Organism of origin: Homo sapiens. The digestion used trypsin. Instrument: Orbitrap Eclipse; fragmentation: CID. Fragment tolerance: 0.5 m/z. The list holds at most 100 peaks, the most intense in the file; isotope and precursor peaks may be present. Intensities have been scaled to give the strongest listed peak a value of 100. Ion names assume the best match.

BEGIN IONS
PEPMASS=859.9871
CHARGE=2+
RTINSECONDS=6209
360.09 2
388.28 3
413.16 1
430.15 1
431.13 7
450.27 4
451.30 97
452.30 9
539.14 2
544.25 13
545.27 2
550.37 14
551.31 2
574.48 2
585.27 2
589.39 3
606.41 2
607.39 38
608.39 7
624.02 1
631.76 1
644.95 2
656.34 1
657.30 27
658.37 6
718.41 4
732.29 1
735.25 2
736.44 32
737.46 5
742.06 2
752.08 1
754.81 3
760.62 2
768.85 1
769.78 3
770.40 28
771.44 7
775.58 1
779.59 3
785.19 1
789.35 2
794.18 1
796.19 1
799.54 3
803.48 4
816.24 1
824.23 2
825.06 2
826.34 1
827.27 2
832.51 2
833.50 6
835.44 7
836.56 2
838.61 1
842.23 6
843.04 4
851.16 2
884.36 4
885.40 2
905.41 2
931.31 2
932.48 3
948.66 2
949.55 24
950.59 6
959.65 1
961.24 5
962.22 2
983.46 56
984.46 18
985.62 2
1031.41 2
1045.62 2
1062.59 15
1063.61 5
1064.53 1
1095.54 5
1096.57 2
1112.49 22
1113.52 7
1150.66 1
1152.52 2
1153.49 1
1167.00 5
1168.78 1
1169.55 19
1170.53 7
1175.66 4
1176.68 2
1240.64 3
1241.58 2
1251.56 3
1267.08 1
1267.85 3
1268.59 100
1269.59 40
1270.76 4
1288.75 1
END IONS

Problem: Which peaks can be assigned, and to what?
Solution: 451.30 (y1) | 550.37 (y2) | 607.39 (y3) | 736.44 (y4) | 835.44 (y5) | 949.55 (y6) | 1062.59 (y7) | 1175.66 (y8) | 431.13 (b4) | 544.25 (b5) | 657.30 (b6) | 770.40 (b7) | 884.36 (b8) | 983.46 (b9) | 1112.49 (b10) | 1169.55 (b11) | 1268.59 (b12) | 589.39 (y3-H2O) | 718.41 (y4-H2O) | 932.48 (y6-NH3) | 1045.62 (y7-NH3) | 1095.54 (b10-NH3) | 1251.56 (b12-NH3) | 1240.64 (a12) | 452.30 (y1 isotope) | 545.27 (b5 isotope) | 551.31 (y2 isotope) | 608.39 (y3 isotope) | 658.37 (b6 isotope) | 737.46 (y4 isotope) | 771.44 (b7 isotope) | 836.56 (y5 isotope) | 885.40 (b8 isotope) | 950.59 (y6 isotope) | 984.46 (b9 isotope) | 1063.61 (y7 isotope) | 1096.57 (b10-NH3 isotope) | 1113.52 (b10 isotope) | 1170.53 (b11 isotope) | 1176.68 (y8 isotope) | 1269.59 (b12 isotope)

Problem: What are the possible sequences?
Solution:
#1 [+42.0106]-MDAALLLNVEGVK[+304.2071] | firm, 99%

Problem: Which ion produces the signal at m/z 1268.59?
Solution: The m/z 1268.59 peak is b12, meaning the first 12 residues (MDAALLLNVEGV), charge 1+.

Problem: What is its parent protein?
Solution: Aryl-hydrocarbon-interacting protein-like 1 (AIPL1, Q9NZN9), residues 1 to 13.